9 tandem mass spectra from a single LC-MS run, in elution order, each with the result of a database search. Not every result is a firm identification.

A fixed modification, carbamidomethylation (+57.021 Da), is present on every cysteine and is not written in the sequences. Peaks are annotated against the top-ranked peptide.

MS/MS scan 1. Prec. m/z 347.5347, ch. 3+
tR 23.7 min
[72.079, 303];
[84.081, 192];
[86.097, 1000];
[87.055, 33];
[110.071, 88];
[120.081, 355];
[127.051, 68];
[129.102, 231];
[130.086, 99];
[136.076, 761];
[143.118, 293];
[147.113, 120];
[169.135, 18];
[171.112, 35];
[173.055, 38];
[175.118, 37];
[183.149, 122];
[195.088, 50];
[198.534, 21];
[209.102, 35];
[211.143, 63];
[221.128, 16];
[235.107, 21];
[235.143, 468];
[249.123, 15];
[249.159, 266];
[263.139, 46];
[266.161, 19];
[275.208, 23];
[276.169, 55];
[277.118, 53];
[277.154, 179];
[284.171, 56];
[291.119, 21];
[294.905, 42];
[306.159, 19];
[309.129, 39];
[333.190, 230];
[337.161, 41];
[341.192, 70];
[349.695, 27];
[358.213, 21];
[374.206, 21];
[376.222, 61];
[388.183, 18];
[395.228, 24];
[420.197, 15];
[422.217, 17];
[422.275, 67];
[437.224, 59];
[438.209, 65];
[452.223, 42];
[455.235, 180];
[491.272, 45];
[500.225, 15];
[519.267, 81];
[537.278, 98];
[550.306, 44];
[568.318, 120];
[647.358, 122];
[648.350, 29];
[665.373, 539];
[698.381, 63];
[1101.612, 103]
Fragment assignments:
y1	147.11
y2	284.17
y3	341.19
y4	455.24
y5	568.32
y6	665.37
y6^2	333.19
b2	277.15
b3	376.22
y1-18	129.10
y1-17	130.09
y2-18	266.16
y4-18	437.22
y4-17	438.21
y6-17	648.35
y7-17^2	374.21
b3-18	358.21
a2	249.16
PL-28 internal	183.15
GH internal	195.09
PL internal	211.14
YV-28 internal	235.14
YV internal	263.14
NGH internal	309.13
PLNGH internal	519.27
imm V	72.08
imm K-17	84.08
imm L/I	86.10
imm N	87.06
imm H	110.07
imm Y	136.08
ID: LYVPLNGHK
Confidence in the match: near certain, 99%
Next best: none
Elemental formula: C49H77N13O12 | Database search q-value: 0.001

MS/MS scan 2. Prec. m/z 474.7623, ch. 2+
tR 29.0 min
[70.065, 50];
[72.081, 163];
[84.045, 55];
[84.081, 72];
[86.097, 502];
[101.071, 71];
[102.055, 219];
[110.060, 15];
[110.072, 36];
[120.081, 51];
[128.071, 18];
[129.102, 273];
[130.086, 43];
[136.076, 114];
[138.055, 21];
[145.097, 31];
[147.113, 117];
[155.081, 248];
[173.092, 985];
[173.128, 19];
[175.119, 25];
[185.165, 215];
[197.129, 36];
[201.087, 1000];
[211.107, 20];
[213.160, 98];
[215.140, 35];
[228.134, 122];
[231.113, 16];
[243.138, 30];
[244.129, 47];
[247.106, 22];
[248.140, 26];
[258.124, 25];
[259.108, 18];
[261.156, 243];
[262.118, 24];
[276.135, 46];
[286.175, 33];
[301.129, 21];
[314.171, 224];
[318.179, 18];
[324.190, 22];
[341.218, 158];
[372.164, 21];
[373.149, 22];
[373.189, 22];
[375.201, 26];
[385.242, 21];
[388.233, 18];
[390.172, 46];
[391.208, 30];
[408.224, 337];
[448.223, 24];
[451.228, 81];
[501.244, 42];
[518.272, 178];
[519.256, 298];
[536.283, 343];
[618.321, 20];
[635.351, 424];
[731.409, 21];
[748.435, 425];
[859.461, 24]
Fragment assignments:
y1	147.11
y2	261.16
y3	408.22
y4	536.28
y5	635.35
y5^2	318.18
y6	748.44
b2	201.09
b3	314.17
y1-18	129.10
y1-17	130.09
y2-17	244.13
y4-18	518.27
y4-17	519.26
y5-17	618.32
y6-17	731.41
y7-18	859.46
a2	173.09
a3	286.18
LV-28 internal	185.17
LV internal	213.16
VQ internal	228.13
QF-28 internal	248.14
FN internal	262.12
QF internal	276.14
LVQ internal	341.22
VQF internal	375.20
imm V	72.08
imm E-18	84.05
imm K-17	84.08
imm L/I	86.10
imm Q	101.07
imm E	102.06
imm F	120.08
ID: AELVQFNK
Confidence in the match: near certain, 99%
Next best: none
Elemental formula: C43H69N11O13 | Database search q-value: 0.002

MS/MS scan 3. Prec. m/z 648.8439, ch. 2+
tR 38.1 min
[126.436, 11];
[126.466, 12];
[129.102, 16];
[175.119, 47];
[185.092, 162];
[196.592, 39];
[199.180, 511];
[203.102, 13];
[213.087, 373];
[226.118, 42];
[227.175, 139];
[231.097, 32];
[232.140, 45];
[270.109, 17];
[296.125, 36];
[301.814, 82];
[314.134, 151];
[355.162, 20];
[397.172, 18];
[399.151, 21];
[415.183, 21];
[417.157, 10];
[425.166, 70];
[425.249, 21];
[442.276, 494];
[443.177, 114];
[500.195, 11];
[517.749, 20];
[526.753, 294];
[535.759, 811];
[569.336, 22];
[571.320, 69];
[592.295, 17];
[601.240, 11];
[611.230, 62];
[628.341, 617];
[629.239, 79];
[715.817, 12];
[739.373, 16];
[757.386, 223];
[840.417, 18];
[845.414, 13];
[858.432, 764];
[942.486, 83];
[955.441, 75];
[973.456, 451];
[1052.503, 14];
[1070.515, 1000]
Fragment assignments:
y1	175.12
y2	232.14
y4	442.28
y5	571.32
y6	628.34
y7	757.39
y8	858.43
y9	973.46
y10	1070.52
y10^2	535.76
y11^2	592.30
b2	227.18
y4-17	425.25
y7-18	739.37
y8-18	840.42
y9-18	955.44
y10-18	1052.50
y10-18^2	526.75
a2	199.18
PD-28 internal	185.09
TE-28 internal	203.10
PD internal	213.09
TE internal	231.10
PDT-18 internal	296.13
PDT internal	314.13
PDTE internal	443.18
PDTEG internal	500.20
PDTEGE internal	629.24
ID: IIPDTEGEPLGR
Confidence in the match: near certain, 99%
Next best: none
Elemental formula: C56H93N15O20 | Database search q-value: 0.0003

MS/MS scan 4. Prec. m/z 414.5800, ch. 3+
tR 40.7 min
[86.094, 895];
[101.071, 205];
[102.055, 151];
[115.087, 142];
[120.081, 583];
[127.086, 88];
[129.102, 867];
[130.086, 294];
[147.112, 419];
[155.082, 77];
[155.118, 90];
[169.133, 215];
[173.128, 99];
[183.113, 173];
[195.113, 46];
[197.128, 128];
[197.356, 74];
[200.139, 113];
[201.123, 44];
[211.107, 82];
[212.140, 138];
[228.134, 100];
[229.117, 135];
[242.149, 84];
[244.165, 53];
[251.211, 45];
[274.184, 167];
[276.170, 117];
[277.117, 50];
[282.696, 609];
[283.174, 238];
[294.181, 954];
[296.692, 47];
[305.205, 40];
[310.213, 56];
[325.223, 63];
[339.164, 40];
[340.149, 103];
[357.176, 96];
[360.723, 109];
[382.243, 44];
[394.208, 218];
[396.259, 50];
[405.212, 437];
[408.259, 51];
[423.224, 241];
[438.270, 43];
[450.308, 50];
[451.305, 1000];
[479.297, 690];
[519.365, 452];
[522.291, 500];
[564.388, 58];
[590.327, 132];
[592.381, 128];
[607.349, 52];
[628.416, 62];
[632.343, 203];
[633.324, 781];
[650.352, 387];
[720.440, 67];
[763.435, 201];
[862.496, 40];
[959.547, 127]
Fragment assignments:
y1	147.11
y2	294.18
y3	423.22
y4	522.29
y5	650.35
y6	763.44
y7	862.50
y8	959.55
b2	155.08
b3	283.17
b5	479.30
b6	592.38
b6^2	296.69
b7	720.44
b7^2	360.72
y1-18	129.10
y1-17	130.09
y2-18	276.17
y3-18	405.21
y5-18	632.34
y5-17	633.32
a2	127.09
a5	451.31
a6	564.39
PV-28 internal	169.13
PV internal	197.13
QV-28 internal	200.14
VE-28 internal	201.12
VE-18 internal	211.11
QV internal	228.13
VE internal	229.12
IQ internal	242.15
EF internal	277.12
PVI internal	310.21
KPV internal	325.22
QVE-18 internal	339.16
QVE internal	357.18
GKPV internal	382.24
PVIQ internal	438.27
imm L/I	86.09
imm Q	101.07
imm E	102.06
imm F	120.08
ID: [Delta:H(2)C(2)]-AGKPVIQVEFK
Confidence in the match: very likely, 85%
Next best: anything else (long shot, 15%)
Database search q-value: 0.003

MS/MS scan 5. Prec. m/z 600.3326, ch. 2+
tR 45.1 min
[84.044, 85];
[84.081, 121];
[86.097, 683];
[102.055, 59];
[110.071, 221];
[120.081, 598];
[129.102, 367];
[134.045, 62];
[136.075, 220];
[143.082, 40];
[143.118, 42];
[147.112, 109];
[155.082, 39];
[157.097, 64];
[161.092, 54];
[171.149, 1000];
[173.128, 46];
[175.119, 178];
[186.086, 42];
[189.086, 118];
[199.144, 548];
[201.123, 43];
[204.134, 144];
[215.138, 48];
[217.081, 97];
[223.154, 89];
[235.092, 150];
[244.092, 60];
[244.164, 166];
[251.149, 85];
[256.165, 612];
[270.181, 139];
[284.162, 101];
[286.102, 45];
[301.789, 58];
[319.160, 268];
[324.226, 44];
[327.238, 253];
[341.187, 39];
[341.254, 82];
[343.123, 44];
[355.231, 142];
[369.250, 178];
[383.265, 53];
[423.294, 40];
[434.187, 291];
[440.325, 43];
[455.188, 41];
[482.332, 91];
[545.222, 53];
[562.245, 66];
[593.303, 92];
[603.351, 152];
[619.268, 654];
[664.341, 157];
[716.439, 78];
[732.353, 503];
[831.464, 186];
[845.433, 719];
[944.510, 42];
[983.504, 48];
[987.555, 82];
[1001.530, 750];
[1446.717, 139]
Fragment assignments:
y1	147.11
y2	204.13
y3	319.16
y4	434.19
y5	562.25
y6	619.27
y7	732.35
y8	845.43
y9	944.51
y10	1001.53
b2	199.14
b3	256.17
b4	355.23
y1-18	129.10
y5-17	545.22
y10-18	983.50
a2	171.15
a4	327.24
VG internal	157.10
GQ internal	186.09
QN[Deamidated] internal	244.09
GVL internal	270.18
VGVL internal	369.25
GVLL internal	383.27
imm Q-17	84.04
imm K-17	84.08
imm L/I	86.10
ID: VVGVLLGQN[Deamidated]DGK
Confidence in the match: near certain, 99%
Next best: none
Elemental formula: C52H90N14O18 | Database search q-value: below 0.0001

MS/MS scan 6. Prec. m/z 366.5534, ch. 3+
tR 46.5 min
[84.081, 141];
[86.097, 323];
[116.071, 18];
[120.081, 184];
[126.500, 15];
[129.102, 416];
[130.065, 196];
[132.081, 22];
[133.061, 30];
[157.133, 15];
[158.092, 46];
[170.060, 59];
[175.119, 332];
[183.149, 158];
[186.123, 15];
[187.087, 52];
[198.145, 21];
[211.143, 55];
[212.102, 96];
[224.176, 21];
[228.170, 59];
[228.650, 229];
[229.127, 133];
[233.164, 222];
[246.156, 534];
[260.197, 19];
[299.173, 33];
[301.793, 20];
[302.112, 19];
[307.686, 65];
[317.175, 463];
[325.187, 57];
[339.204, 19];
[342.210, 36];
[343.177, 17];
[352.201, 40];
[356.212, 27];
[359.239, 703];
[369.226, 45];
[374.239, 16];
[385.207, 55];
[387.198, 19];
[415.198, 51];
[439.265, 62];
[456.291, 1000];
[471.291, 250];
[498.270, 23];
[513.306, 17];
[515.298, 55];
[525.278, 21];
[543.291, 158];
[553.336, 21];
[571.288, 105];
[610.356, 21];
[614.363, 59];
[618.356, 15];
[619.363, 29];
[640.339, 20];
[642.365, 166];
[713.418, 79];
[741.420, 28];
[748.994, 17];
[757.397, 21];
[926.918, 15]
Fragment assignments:
y1	175.12
y2	246.16
y3	359.24
y4^2	228.65
y6	757.40
b2	228.17
b5	642.37
y1-17	158.09
y2-17	229.13
y3-17	342.21
y4-17	439.27
b2-17	211.14
a5	614.36
DW internal	302.11
LDW internal	415.20
KLDW internal	543.29
imm K-17	84.08
imm L/I	86.10
ID: VKLDWPIAR
Confidence in the match: near certain, 98%
Next best: none
Elemental formula: C52H84N14O12 | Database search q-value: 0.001

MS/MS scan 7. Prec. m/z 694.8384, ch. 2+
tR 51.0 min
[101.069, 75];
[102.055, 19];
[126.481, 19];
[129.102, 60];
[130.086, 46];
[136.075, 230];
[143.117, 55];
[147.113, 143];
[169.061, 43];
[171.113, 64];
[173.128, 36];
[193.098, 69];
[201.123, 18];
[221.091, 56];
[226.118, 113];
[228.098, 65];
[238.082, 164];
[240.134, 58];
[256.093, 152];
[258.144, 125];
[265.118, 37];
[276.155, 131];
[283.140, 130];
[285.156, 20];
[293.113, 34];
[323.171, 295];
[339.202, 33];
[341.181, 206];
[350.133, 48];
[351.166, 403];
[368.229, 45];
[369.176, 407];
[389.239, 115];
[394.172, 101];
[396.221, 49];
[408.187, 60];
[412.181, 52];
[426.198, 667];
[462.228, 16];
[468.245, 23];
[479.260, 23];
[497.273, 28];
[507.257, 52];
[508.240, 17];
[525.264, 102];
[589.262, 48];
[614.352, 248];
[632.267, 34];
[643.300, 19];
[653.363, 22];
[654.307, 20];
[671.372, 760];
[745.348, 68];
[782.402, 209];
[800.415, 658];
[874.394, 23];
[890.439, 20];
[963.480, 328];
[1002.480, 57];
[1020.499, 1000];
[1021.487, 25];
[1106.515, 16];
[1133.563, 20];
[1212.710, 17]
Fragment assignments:
y1	147.11
y2	276.16
y3	389.24
y5	614.35
y6	671.37
y7	800.42
y8	963.48
y9	1020.50
b2	169.06
b3	256.09
b4	369.18
b5	426.20
b6	589.26
y1-18	129.10
y1-17	130.09
y2-18	258.14
y6-18	653.36
y7-18	782.40
y9-18	1002.48
b3-18	238.08
b4-18	351.17
b5-18	408.19
a3	228.10
a4	341.18
IG-28 internal	143.12
IG internal	171.11
SI-28 internal	173.13
GY-28 internal	193.10
SI internal	201.12
GY internal	221.09
PQ internal	226.12
YE-28 internal	265.12
GPQ internal	283.14
YE internal	293.11
PQI internal	339.20
GYE internal	350.13
GPQI internal	396.22
EGPQ internal	412.18
PQIE internal	468.25
imm E	102.06
imm Y	136.08
ID: AN[Ammonia-loss]SIGYEGPQIEK
Confidence in the match: likely, 75%
Next best: anything else (long shot, 25%)

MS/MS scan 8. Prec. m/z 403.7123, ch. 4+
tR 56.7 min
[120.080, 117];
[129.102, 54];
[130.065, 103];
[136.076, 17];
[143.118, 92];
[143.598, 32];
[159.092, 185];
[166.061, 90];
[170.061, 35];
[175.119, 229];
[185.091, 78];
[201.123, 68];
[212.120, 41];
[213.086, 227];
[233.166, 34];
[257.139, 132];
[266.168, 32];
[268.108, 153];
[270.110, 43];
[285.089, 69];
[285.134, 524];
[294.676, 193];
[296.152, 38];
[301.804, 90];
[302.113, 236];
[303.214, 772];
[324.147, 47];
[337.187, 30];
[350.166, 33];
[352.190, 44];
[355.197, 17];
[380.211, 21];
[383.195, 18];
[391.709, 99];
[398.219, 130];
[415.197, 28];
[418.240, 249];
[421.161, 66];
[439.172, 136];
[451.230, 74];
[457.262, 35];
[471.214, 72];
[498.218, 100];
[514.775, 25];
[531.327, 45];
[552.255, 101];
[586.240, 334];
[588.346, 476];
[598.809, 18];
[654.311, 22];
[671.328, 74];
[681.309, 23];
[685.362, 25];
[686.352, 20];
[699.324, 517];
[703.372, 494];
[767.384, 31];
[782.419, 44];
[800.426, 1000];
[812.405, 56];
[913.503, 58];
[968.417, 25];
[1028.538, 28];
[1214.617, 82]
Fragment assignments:
y1	175.12
y2	303.21
y3	418.24
y4	531.33
y4^2	266.17
y5	588.35
y5^2	294.68
y6	703.37
y6^2	352.19
y7	800.43
y8	913.50
y8^2	457.26
y9	1028.54
y9^2	514.78
y10	1214.62
y11^3	451.23
b3	398.22
b5	699.32
b5^2	350.17
b6	812.41
y2-17^2	143.60
y6-18	685.36
y6-17	686.35
y7-18	782.42
y7-18^2	391.71
y10-18^2	598.81
b3-18	380.21
b5-18	681.31
a2	233.17
a5	671.33
PD-28 internal	185.09
PD internal	213.09
FH-28 internal	257.14
PDG internal	270.11
FH internal	285.13
HW-28 internal	296.15
WD internal	302.11
HW internal	324.15
LPDG internal	383.20
WDL internal	415.20
HWD internal	439.17
FHW internal	471.21
PDGLD internal	498.22
HWDL internal	552.26
FHWD internal	586.24
imm F	120.08
imm W	159.09
ID: LFHWDLPDGLDKR
Confidence in the match: near certain, 99%
Next best: none
Elemental formula: C75H110N20O20 | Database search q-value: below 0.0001

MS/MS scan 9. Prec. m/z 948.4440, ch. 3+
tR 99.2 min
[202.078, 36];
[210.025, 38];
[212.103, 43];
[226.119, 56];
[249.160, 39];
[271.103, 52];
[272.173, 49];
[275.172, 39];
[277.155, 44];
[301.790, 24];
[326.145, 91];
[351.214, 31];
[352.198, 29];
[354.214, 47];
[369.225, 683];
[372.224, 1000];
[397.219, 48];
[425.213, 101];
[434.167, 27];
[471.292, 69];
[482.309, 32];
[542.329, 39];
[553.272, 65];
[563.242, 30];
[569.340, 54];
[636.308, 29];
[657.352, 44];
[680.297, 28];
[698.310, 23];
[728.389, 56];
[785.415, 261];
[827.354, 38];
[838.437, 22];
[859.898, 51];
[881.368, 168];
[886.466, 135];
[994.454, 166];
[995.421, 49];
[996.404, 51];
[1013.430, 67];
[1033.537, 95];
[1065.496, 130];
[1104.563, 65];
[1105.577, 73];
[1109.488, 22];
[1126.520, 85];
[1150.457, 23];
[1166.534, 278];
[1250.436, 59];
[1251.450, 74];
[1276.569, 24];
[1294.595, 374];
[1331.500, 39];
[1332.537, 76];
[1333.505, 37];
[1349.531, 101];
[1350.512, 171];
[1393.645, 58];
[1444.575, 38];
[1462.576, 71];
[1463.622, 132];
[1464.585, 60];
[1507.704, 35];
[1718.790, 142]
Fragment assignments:
y3	275.17
y4	372.22
y5	471.29
y6	542.33
y7	657.35
y8	728.39
y9	785.42
y10	886.47
y11	1033.54
y12	1104.56
b12	1250.44
b13	1349.53
b14	1462.58
y4-18	354.21
b13-18	1331.50
b14-18	1444.58
PGA internal	226.12
b12 isotope	1251.45
ID: EMSGSNGIDEDDVLYLAFTGADAVPGAK isolated at M+1
Confidence in the match: very likely, 90%
Next best: none
Elemental formula: C122H188N30O46S | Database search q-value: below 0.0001

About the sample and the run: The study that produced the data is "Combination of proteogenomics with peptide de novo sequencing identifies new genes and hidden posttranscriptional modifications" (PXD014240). Species of origin: Sordaria macrospora. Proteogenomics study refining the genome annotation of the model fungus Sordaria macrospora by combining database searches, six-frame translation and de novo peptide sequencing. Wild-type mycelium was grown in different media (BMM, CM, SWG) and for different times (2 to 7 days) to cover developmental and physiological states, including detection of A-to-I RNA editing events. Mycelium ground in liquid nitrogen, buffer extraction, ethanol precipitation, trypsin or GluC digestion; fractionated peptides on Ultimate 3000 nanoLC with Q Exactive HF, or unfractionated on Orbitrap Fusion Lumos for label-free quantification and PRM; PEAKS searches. Sample conditions: strain: R19027 (wild type); genotype: wild type; genome: PRJNA391581; material: mycelium; time: 7 days; medium: BMM liquid medium; method: trypsin digestion, pH 8. The sample was digested using trypsin.